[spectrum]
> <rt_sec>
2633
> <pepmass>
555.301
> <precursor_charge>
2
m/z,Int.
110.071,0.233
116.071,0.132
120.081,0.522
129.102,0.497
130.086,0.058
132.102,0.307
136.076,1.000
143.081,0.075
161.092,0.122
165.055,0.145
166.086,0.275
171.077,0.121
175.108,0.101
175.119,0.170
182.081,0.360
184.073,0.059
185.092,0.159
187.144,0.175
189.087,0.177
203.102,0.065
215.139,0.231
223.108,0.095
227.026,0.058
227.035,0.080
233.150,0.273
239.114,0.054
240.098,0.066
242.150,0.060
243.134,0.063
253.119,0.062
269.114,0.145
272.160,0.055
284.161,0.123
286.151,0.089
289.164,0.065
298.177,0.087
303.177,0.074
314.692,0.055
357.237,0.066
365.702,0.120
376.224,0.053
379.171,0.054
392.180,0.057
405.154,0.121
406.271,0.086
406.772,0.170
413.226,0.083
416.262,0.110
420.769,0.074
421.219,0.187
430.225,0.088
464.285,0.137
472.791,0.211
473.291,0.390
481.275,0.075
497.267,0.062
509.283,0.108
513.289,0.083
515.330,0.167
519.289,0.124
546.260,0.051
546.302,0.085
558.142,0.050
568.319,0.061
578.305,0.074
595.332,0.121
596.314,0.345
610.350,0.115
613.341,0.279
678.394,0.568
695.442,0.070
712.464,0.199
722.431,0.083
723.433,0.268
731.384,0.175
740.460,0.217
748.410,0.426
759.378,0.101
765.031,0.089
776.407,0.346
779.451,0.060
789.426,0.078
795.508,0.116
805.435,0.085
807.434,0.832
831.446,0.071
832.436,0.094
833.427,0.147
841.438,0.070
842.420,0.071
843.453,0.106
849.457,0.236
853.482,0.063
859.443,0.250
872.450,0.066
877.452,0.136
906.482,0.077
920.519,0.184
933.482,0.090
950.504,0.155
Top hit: QQRLSYTTL
Certainty: 0.99
Next best: none found
PTMs: none; Explained intensity: 29%; Bonds covered: 6 of 8; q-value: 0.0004
Identified fragments:
m/z 132.10: y1
m/z 136.08: imm(Y)
m/z 215.14: y2-H2O
m/z 233.15: y2
m/z 239.11: b2-H2O
m/z 240.10: b2-NH3
m/z 413.23: b3
m/z 430.23: b7-H2O^2+
m/z 497.27: y4
m/z 509.28: b4-NH3
m/z 546.30: precursor-H2O^2+
m/z 595.33: b5-H2O
m/z 596.31: b5-NH3
m/z 613.34: b5
m/z 748.41: a6
m/z 759.38: b6-NH3
m/z 776.41: b6
m/z 849.46: a7
m/z 853.48: y7
m/z 859.44: b7-H2O
m/z 877.45: b7
Further peaks fit a co-eluting peptide: STIEYVIQR, 2+, precursor 554.80. Ions: y1 175.12, b2 189.09, y2 303.18, y3 416.26, y4 515.33, y5 678.39, y6 807.43, y7 920.52

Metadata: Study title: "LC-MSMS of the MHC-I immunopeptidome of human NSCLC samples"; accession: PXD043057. Organism(s): Homo sapiens. Sample details: material: lung tumor tissue; clinical group: non-small cell lung carcinoma; extract: MHC class I immunoprecipitation (W6/32), eluted peptides. No protease digestion was performed before the peptides were measured. Instrument | orbitrap.